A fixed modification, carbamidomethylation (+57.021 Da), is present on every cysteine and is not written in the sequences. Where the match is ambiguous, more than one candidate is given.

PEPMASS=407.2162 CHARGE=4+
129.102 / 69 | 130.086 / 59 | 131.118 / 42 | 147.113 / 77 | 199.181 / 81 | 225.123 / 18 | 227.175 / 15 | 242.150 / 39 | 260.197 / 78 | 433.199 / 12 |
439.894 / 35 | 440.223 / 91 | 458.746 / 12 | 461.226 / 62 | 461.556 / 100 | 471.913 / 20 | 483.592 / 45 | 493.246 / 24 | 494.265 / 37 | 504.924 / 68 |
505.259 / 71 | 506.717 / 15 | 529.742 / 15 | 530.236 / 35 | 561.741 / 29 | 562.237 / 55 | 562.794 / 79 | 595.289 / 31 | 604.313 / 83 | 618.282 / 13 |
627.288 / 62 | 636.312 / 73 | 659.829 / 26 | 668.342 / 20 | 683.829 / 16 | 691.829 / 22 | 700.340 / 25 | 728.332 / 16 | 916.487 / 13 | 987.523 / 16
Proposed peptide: ILQM[Oxidation]HANQREEIK
Conf.: 99%
Also possible: none close
Modified residues: oxidation on M4
Chemical formula: C68H116N22O22S
Theoretical neutral mass: 1624.8355 Da
Bond coverage: 8 of 12
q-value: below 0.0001
Observed mass: 1624.836 Da
Stretches of unproven order: N7-E11
Matched peaks: [(129.102, "y1-H2O"), (130.086, "y1-NH3"), (147.113, "y1"), (199.181, "a2"), (227.175, "b2"), (260.197, "y2"), (458.746, "y7^2"), (494.265, "y8^2"), (504.924, "y12^3"), (505.259, "y12^3 iso1"), (562.794, "y9^2"), (604.313, "y10-CH4SO^2"), (636.312, "y10^2"), (668.342, "y11-CH4SO^2"), (683.829, "b11^2"), (691.829, "y11-NH3^2"), (700.340, "y11^2"), (916.487, "y7"), (987.523, "y8")]

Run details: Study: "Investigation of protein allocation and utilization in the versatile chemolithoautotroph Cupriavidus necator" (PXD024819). Biological source: Cupriavidus necator H16. Experimental condition: strain: H16 (DSM 428); genome: GCA_000009285.2; material: whole cells; setting: chemostat steady state; medium: minimal medium, ammonium limitation (fructose carbon source); dilution rate: 0.20 per hour. Digest: trypsin. Instrument: Q Exactive HF, HCD.